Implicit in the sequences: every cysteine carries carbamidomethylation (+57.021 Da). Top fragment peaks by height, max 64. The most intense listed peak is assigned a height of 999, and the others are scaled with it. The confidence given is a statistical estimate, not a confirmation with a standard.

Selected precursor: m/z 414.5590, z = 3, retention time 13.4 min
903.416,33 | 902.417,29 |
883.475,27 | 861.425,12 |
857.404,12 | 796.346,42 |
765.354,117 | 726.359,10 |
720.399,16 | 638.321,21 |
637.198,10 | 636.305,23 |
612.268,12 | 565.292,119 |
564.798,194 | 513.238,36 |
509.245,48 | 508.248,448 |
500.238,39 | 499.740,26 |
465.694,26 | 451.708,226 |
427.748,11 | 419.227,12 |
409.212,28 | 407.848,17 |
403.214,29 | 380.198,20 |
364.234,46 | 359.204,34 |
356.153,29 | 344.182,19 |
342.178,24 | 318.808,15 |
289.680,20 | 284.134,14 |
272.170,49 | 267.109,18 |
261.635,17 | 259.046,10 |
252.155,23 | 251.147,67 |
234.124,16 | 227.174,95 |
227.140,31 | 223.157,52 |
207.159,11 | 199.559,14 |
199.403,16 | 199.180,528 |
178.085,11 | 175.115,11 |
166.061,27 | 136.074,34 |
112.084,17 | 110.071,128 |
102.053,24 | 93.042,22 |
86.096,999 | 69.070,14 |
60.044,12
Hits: {"IIIHENYSPR": "near certain"}
Mass error: -1.0 ppm | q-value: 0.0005 | Organism: Equus caballus | Measured neutral mass: 1240.655 Da
What each peak is:
  60.044 immonium S
  86.096 immonium L/I
  102.053 immonium E
  110.071 immonium H
  136.074 immonium Y
  199.180 a2
  223.157 int IH-28
  227.174 b2
  251.147 int IH
  261.635 y4^2+
  267.109 int HE
  272.170 y2
  342.178 y3-17
  359.204 y3
  364.234 int IIH
  451.708 y7^2+
  499.740 y8-17^2+
  508.248 y8^2+
  564.798 y9^2+
  636.305 y5
  720.399 b6
  765.354 y6
  883.475 b7
  902.417 y7
  903.416 y7 iso1

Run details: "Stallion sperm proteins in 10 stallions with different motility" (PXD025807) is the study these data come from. Species of origin: Equus caballus. Enzyme used for proteolysis: trypsin. Frag. method: CID.